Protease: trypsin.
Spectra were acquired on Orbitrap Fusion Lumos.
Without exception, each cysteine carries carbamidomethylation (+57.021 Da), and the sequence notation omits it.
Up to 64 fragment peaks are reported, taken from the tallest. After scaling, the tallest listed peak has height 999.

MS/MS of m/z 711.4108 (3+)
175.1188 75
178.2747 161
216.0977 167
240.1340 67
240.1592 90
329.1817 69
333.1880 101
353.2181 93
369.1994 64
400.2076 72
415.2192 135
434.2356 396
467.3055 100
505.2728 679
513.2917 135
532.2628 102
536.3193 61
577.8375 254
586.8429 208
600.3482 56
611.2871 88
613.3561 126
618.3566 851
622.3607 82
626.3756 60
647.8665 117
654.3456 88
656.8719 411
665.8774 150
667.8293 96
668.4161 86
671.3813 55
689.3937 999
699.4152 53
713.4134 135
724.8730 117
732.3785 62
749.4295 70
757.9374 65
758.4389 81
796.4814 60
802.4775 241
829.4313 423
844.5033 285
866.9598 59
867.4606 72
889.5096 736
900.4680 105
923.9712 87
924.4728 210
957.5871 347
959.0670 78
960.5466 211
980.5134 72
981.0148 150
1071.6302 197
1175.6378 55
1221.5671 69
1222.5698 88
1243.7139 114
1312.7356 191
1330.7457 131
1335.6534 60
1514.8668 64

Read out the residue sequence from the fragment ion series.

The uncharged mass of the precursor at m/z 711.4108 (3+) is 2131.211 Da.

Reading the y ions from the C-terminus, with water plus a proton (19.018) as the start:
y1 175.1188: +156.1010 = R
y3 333.1880: +158.0692 = a gap that could be A + S, or G + T
y4 434.2356: +101.0476 = T
y5 505.2728: +71.0372 = A
y6 618.3566: +113.0838 = L/I
y7 689.3937: +71.0371 = A
y8 802.4775: +113.0838 = L/I
y9 889.5096: +87.0321 = S
y10 960.5466: +71.0370 = A
y12 1175.6378: +215.0912 = a gap that could be N + T, or Q + S
Beyond the last y ion, up to the whole peptide (MH+): 956.58 = a gap of unknown composition

b-ion series, N-terminus onward, starting at 1.007 (a proton):
b2 216.0977: +215.0904 = a gap that could be N + T, or Q + S
b3 329.1817: +113.0840 = L/I
b(n) 844.5033: +515.3216 = a gap of unknown composition
b(n) 957.5871: +113.0838 = L/I
b(n) 1071.6302: +114.0431 = N
b(n) 1243.7139: +172.0837 = a gap that could be A + T
b(n) 1330.7457: +87.0318 = S
b(n) 1514.8668: +184.1211 = a gap that could be A + L/I

Across the two ladders, b 1071.6302 to the complement of y 960.5466: 101.05 = T

These singly charged ions give only part of the sequence: [215.0904]L[515.3216]LNTASLALAT[158.0692]R. Read L as L or I.

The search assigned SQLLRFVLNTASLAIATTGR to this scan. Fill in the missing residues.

- SQ: calculated 215.091, observed 215.0904
- LRFV: calculated 515.322, observed 515.3216
- TG: calculated 158.069, observed 158.0692
The whole peptide comes to 2131.211 Da, against 2131.211 measured.

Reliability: 0.99
What each peak is: {"y1": 175.1188, "b2": 216.0977, "b3": 329.1817, "y3": 333.1880, "y4": 434.2356, "y5": 505.2728, "b9^2": 536.3193, "b10-H2O^2": 577.8375, "b10^2": 586.8429, "y6-H2O": 600.3482, "b11-H2O^2": 613.3561, "y6": 618.3566, "b11^2": 622.3607, "b12-H2O^2": 656.8719, "b12^2": 665.8774, "y7-H2O": 671.3813, "y7": 689.3937, "b13-H2O^2": 713.4134, "b14-NH3^2": 749.4295, "b14^2": 757.9374, "b14^2 iso1": 758.4389, "y8": 802.4775, "b7": 844.5033, "y9": 889.5096, "b8": 957.5871, "y18^2": 959.0670, "y10": 960.5466, "b9": 1071.6302, "y12": 1175.6378, "b11": 1243.7139, "b12-H2O": 1312.7356, "b12": 1330.7457, "b14": 1514.8668}